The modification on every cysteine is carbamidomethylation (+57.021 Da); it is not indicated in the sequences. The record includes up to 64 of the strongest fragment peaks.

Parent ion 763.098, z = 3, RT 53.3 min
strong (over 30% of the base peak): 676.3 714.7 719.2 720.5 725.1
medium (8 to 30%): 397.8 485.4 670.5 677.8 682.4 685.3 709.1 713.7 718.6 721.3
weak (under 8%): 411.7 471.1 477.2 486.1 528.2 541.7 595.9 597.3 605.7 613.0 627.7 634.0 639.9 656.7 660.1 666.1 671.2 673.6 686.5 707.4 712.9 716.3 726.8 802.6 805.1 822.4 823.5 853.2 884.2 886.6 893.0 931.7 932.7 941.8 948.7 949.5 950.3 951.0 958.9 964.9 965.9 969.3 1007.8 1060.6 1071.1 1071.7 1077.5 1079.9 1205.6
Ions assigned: y7 (948.7), y9 +QE (1205.6), y10++ +I (660.1), y17+++ (725.1), b6 (685.3), b7 +H (822.4), b8++ +F (485.4), b11++ +IQE (670.5), b17++ (1071.1), b17+++ (714.7), b6 isotope (686.5), b7 isotope (823.5)
Suggested sequence: DSRLVNHFIQEFKRKNKK, probability 0.99
Formula: C102H167N33O27; Monoisotopic mass: 2286.2709 Da; Taxon: Schizosaccharomyces pombe; Neutral mass: 2286.272 Da

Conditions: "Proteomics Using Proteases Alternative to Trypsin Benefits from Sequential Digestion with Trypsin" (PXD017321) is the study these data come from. Sample source (organism): Schizosaccharomyces pombe OY26. The instrument in this experiment was LTQ Orbitrap Elite; ions were fragmented by CID. Expect fragment mass errors of up to 0.5 m/z.